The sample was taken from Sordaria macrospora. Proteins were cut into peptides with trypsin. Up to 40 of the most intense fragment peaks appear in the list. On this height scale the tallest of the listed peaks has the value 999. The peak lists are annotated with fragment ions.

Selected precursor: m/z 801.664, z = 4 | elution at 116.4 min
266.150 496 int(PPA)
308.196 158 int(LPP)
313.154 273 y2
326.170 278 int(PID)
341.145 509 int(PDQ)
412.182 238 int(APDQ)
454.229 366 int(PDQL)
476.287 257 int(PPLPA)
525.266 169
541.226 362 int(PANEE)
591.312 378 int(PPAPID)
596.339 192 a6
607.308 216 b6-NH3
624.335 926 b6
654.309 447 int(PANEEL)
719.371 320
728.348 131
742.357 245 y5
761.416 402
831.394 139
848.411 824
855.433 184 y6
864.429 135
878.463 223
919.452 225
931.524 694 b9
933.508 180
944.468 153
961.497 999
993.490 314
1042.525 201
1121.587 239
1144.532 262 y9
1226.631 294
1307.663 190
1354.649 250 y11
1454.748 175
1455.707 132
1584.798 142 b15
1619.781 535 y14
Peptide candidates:
#1 VAPDQLPPLPANEELPPAPIDSSIDKWFF, probability 90%
Monoisotopic mass: 3202.6227 Da; Backbone bonds with an ion: 8 of 28; Protein: Inorganic pyrophosphatase (SMACR_00229, A0A8S9A903); Protein positions: 345-373; Protein's organism: Sordaria macrospora; Neutral mass: 3202.627 Da